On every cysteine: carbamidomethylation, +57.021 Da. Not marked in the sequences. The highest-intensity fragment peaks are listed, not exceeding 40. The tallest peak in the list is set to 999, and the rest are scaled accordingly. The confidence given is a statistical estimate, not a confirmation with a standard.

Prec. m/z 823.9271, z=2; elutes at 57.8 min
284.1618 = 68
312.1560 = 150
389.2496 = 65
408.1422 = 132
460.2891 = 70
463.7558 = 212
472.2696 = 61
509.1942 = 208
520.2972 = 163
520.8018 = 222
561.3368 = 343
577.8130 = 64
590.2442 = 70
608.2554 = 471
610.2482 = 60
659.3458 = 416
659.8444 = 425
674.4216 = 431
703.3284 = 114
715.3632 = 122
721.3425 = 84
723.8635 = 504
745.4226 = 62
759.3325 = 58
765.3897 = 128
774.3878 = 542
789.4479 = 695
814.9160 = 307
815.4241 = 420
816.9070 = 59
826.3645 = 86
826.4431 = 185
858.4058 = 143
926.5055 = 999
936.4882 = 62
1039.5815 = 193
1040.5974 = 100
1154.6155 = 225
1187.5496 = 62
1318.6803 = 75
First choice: VTEYDIHDLTATIR
How sure: 0.99
Runners-up: none close
Modified residues: none
Theoretical neutral mass: 1645.8312 Da
Bond coverage: 11 of 13
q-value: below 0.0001
Observed mass: 1645.840 Da
Stretches of unproven order: T12-R14
Fragment assignments: 312.1560 b3-H2O, 389.2496 y3, 408.1422 internal EYD, 460.2891 y4, 463.7558 y8++, 520.2972 y9++, 561.3368 y5, 577.8130 y10++, 590.2442 b5-H2O, 608.2554 b5, 659.3458 y11++, 659.8444 y11++ 13C, 674.4216 y6, 703.3284 b6-H2O, 721.3425 b6, 723.8635 y12++, 765.3897 y13-H2O++, 774.3878 y13++, 789.4479 y7, 814.9160 precursor-H2O++, 815.4241 precursor-H2O++ 13C, 858.4058 b7, 926.5055 y8, 1039.5815 y9, 1154.6155 y10, 1187.5496 b10

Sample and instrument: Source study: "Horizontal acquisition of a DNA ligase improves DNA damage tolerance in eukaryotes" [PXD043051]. The sample was sourced from Adineta vaga. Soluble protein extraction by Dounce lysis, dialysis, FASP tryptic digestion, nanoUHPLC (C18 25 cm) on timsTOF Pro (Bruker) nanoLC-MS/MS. Recorded for this sample: material: whole animal soluble protein extract. Proteolysis was carried out with trypsin. The experiment used timsTOF Pro as its mass spectrometer.